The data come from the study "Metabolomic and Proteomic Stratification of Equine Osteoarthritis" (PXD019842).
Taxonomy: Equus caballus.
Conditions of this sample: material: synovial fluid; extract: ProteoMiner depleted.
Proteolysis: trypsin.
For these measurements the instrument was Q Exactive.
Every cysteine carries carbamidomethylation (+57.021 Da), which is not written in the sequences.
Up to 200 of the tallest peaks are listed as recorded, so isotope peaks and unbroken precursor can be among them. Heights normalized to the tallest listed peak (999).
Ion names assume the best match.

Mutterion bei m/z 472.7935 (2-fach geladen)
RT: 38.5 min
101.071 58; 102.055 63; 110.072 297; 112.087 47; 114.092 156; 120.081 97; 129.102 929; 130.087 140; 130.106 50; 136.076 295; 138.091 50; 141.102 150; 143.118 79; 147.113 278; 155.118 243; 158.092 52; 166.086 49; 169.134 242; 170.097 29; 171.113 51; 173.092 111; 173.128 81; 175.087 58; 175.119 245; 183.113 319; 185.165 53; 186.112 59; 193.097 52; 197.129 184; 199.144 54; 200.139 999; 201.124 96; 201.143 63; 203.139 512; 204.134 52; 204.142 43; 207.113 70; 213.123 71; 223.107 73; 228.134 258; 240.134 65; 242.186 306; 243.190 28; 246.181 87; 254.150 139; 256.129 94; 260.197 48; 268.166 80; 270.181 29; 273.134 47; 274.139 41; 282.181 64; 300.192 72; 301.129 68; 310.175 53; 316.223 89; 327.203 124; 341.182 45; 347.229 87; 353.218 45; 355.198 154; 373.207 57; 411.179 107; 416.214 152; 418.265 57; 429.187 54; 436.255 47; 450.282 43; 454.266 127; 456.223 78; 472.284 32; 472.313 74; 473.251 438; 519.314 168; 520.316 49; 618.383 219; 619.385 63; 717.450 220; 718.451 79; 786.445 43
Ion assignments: 147.113 y1, 246.181 y2, 347.229 y3, 418.265 y4, 519.314 y5, 618.383 y6, 717.450 y7, 228.134 b2, 327.203 b3, 129.102 y1-18, 130.087 y1-17, 201.124 y4-17^2, 310.175 b3-17, 200.139 a2, 256.129 TAT-18 internal, 274.139 TAT internal, 282.181 VVT-18 internal, 300.192 VVT internal, 373.207 VTAT internal, 130.106 y1-18 M+1, 201.143 a2 M+1, 520.316 y5 M+1, 619.385 y6 M+1, 718.451 y7 M+1
What it could be:
- NLVVTATVK: 99%
Modifications: none
Molecular formula: C42H77N11O13
Bond coverage: 7 of 8
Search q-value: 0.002
Species: Equus caballus
Measured neutral mass: 943.572 Da
Cleavage: one end was not made by the enzyme
Residues whose order the peaks leave open: N1-L2